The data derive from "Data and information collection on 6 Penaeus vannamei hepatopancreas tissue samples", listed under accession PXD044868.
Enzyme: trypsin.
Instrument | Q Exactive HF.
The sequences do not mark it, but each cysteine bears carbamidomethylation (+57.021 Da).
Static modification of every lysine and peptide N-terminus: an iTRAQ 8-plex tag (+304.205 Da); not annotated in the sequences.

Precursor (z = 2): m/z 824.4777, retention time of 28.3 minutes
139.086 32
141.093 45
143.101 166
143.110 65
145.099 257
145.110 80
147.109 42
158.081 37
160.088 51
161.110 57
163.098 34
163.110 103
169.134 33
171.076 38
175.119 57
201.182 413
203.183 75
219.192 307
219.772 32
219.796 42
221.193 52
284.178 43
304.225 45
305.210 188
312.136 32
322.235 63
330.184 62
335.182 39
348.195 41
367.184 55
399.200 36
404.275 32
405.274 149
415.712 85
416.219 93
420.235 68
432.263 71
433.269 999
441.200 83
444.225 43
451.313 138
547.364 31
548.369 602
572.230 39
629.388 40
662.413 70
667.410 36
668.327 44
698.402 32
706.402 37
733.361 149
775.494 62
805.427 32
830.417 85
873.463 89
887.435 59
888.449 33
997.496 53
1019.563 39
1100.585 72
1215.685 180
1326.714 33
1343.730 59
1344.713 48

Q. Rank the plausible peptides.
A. QPVEDINPK [secure]

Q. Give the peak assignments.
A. 305.210 is cleaved tag, 405.274 is a1, 433.269 is b1, 441.200 is int. PVED, 451.313 is y1, 548.369 is y2, 629.388 is b3, 662.413 is y3, 668.327 is int. PVEDIN, 775.494 is y4, 873.463 is b5, 1019.563 is y6, 1100.585 is b7, 1215.685 is y8